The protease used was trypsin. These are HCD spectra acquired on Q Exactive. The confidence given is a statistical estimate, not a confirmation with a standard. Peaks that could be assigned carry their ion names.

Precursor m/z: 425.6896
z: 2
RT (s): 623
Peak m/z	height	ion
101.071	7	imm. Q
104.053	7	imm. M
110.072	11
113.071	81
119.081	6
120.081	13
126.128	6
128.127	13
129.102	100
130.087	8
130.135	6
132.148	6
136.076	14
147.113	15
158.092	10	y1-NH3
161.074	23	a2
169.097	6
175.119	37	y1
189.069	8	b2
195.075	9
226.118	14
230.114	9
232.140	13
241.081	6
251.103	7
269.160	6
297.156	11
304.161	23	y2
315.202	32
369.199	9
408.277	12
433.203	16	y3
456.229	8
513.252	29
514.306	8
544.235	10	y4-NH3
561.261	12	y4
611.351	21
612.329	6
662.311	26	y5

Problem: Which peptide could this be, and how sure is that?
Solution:
1) GMTQEER (confidence 0.99)

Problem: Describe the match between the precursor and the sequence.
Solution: Taking 425.6898 as the calculated m/z, the error equals -0.5 ppm.